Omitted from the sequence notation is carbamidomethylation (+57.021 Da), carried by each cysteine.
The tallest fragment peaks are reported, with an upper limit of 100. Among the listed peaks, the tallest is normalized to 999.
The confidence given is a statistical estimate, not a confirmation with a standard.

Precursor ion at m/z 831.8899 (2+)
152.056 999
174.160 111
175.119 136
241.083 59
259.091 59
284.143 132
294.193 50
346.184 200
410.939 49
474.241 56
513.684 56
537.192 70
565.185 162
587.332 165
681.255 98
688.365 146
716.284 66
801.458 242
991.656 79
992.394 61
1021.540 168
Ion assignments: 175.119 = y_1 +R; 346.184 = y_3 +GN; 474.241 = y_4 +Q; 587.332 = y_5 +L; 801.458 = y_7 +LT; 1021.540 = y_9 +GY; 537.192 = b_5-H2O; 241.083 = int(EE-H2O); 259.091 = int(EE)
Top hit: [Gln->pyro-Glu]-QAEENSGYLTLQGNR
Match confidence: confident
PTMs: cyclisation to pyroglutamate on the N-terminus | Chemical formula: C69H107N21O27 | Precursor error: +0.4 ppm | Share of listed intensity explained: 36% | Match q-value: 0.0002 | Protein match: Dual specificity mitogen-activated protein kinase kinase mek-1 (mek-1, Q21307) | Observed mass: 1661.765 Da

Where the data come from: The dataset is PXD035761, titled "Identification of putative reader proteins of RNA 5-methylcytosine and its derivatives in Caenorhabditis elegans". Sampled organism(s): Caenorhabditis elegans. Digestion enzyme: trypsin. MS instrument: Q Exactive. The peak lists were processed by MaxQuant, which moves fragments of known charge to their 1+ m/z.